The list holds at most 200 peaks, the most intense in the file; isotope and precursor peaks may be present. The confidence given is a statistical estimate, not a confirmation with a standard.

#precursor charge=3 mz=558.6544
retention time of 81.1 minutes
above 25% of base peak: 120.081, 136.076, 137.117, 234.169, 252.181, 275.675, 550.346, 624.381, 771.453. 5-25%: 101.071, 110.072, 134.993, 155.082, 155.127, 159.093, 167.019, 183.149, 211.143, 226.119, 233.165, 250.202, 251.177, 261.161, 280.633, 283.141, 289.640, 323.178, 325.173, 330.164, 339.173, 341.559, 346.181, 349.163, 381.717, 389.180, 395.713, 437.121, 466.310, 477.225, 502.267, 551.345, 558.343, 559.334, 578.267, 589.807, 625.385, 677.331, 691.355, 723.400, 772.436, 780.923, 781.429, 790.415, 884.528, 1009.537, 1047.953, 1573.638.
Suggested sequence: LPGGHQTVLFSATLPK[Label:13C(6)15N(2)] (prob. 99%)
Mods: a heavy SILAC label on K16 | Chemical formula: C71[13C]6H124N18[15N]2O21 | Precursor error: +1.3 ppm | Intensity explained: 60% | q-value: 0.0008 | From protein: ATP-dependent RNA helicase DDX54 (DDX54, Q8TDD1) | Organism: Homo sapiens
Peak labels:
- 155.127: y1
- 252.181: y2
- 466.310: y4
- 624.381: y6
- 771.453: y7
- 884.528: y8
- 780.923: y15^2+
- 211.143: b2
- 691.355: b7
- 346.181: b7^2+
- 790.415: b8
- 395.713: b8^2+
- 137.117: y1-18
- 234.169: y2-18
- 723.400: y14-18^2+
- 772.436: y15-17^2+
- 183.149: a2
- 155.082: internal-PG
- 233.165: internal-LF-28
- 261.161: internal-LF
- 349.163: internal-PGGH
- 578.267: internal-PGGHQT
- 101.071: immonium Q
- 110.072: immonium H
- 120.081: immonium F
- 625.385: y6 13C
- 781.429: y15^2+ 13C

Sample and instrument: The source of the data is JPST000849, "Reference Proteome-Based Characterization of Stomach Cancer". Species: Homo sapiens. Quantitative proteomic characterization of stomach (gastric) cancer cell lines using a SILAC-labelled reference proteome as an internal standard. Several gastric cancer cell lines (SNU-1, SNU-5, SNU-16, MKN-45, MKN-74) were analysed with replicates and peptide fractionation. Gastric cancer cell lysates mixed with a heavy SILAC-labelled reference proteome, digested, peptides fractionated, and fractions analysed by LC-MS/MS on a Q Exactive. Sample conditions: strain: SNU-1; material: cells; health: stomach cancer; fraction: fraction 7. The peptides result from digestion with trypsin. Fragmentation was carried out by HCD, with Q Exactive as the instrument.